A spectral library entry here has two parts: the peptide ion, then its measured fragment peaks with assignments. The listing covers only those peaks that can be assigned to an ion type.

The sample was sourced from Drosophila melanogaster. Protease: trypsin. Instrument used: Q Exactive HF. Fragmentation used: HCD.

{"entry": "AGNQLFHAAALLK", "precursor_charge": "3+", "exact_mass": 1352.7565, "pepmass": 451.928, "mz_array": [101.071, 110.072, 120.081, 129.066, 129.103, 130.086, 147.113, 172.072, 199.181, 209.104, 214.120, 226.082, 227.176, 242.188, 243.109, 256.166, 257.139, 260.196, 285.134, 300.131, 327.204, 362.229, 373.283, 398.218, 435.764, 444.319, 515.359, 547.825, 586.392, 723.453, 839.416, 870.515, 893.419, 910.450], "intensity_array": [72, 85, 75, 72, 100, 82, 99, 18, 21, 15, 19, 29, 6, 7, 42, 7, 7, 48, 24, 26, 12, 40, 7, 6, 34, 17, 25, 15, 39, 21, 13, 22, 16, 19], "ion": ["a2+", "immonium H", "immonium F", "b2+", "y1-H2O+", "y1-NH3+", "y1+", "internal-GN", "internal-LL-CO", "internal-HA", "internal-AAA", "b3-NH3+", "internal-LL", "y2-H2O+", "b3+", "internal-AAL", "internal-FH-CO", "y2+", "internal-FH", "internal-GNQ", "internal-AAAL", "y7++", "y3+", "internal-LFH", "y8++", "y4+", "y5+", "y10-NH3++", "y6+", "y7+", "b8+", "y8+", "b9-NH3+", "b9+"]}
Estimated probability: 99%

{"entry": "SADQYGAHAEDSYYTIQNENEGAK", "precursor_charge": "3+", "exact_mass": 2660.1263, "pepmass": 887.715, "mz_array": [101.071, 110.072, 129.102, 130.087, 131.082, 136.076, 147.113, 159.077, 244.092, 247.108, 265.117, 274.104, 275.171, 386.205, 404.214, 436.198, 518.260, 647.299, 761.342, 813.319, 830.343, 871.383, 872.376, 889.400, 901.386, 1002.485, 1103.531, 1145.449, 1214.477, 1232.484, 1266.600, 1267.598, 1377.544, 1378.521, 1395.546, 1641.641], "intensity_array": [7, 6, 10, 5, 13, 100, 9, 11, 15, 8, 5, 6, 17, 5, 9, 5, 14, 11, 33, 5, 9, 10, 29, 36, 6, 19, 20, 7, 11, 9, 7, 7, 7, 7, 11, 5], "ion": ["immonium Q", "immonium H", "y1-H2O+", "y1-NH3+", "a2+", "immonium Y", "y1+", "b2+", "internal-DQ", "internal-YT-H2O", "internal-YT", "b3+", "y3+", "y4-H2O+", "y4+", "y8-H2O++", "y5+", "y6+", "y7+", "b8-NH3+", "b8+", "y8-H2O+", "y8-NH3+", "y8+", "b9+", "y9+", "y10+", "b11+", "b12-H2O+", "b12+", "y11+", "y11+ 13C", "b13-H2O+", "b13-NH3+", "b13+", "b15-H2O+"]}
Estimated probability: 99%

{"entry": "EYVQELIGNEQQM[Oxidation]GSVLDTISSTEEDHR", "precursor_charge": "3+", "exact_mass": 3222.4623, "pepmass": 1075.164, "mz_array": [101.071, 110.072, 136.076, 175.119, 213.160, 228.134, 240.098, 243.133, 258.108, 265.118, 275.103, 293.113, 312.178, 357.177, 371.193, 374.171, 391.199, 392.181, 427.210, 470.262, 502.232, 520.240, 556.249, 631.272, 649.283, 685.288, 744.356, 762.368, 786.338, 873.370, 960.402, 1073.485, 1143.015, 1143.518, 1166.510, 1174.538, 1175.016, 1175.526, 1231.570, 1289.566, 1402.645, 1501.719, 1645.771, 1646.769], "intensity_array": [24, 8, 38, 41, 11, 36, 14, 11, 58, 74, 17, 73, 100, 24, 25, 25, 12, 12, 15, 9, 15, 13, 14, 33, 23, 13, 10, 20, 19, 31, 83, 20, 10, 16, 9, 40, 28, 57, 11, 35, 27, 8, 10, 11], "ion": ["immonium Q", "immonium H", "immonium Y", "y1+", "internal-VL", "internal-VQ", "internal-QE-H2O", "internal-EL", "internal-QE", "a2+", "b2-H2O+", "b2+", "y2+", "internal-VQE", "internal-QEL", "b3-H2O+", "internal-YVQ", "b3+", "y3+", "internal-VQEL", "b4-H2O+", "b4+", "y4+", "b5-H2O+", "b5+", "y5+", "b6-H2O+", "b6+", "y6+", "y7+", "y8+", "y9+", "y21-CH4SO++", "y21-CH4SO++ 13C", "y21-NH3++", "y10+", "y21++", "y21++ 13C", "y22++", "y11+", "y12+", "y13+", "y15+", "y15+ 13C"]}
Estimated probability: 99%